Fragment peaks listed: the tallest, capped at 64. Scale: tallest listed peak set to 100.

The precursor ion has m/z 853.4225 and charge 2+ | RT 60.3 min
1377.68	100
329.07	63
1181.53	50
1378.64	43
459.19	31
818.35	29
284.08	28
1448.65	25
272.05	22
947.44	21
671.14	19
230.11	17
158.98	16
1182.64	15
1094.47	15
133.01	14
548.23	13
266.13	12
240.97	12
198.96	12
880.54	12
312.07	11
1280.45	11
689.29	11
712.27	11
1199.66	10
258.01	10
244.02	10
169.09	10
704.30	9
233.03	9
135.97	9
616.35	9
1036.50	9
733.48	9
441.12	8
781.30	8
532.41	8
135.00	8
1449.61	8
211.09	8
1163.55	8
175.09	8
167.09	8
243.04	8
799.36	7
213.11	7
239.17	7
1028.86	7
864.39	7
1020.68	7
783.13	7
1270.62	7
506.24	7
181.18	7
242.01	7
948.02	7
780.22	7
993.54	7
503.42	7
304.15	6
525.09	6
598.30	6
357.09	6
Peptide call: C[+57.0215]PAPVSFENGVYIPR
P(correct): 0.99
PTMs: carbamidomethylation on C1
Chemical formula: C77H116N20O22S
Calculated monoisotopic mass: 1704.8294 Da
Share of listed intensity explained: 57%
Assigned peaks: 133.01 is a1, 135.97 is Y immonium, 175.09 is y1, 230.11 is a2, 240.97 is b2-NH3, 258.01 is b2, 272.05 is y2, 329.07 is b3, 525.09 is b5, 548.23 is y4, 689.29 is y12 2+, 704.30 is y6, 818.35 is y7, 947.44 is y8, 1094.47 is y9, 1163.55 is y10-H2O, 1181.53 is y10, 1182.64 is y10 isotope, 1280.45 is y11, 1377.68 is y12, 1378.64 is y12 isotope, 1448.65 is y13, 1449.61 is y13 isotope

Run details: Digest: trypsin. Fragmentation used: HCD. Fragments were measured at unit resolution, so match them within 0.5 m/z.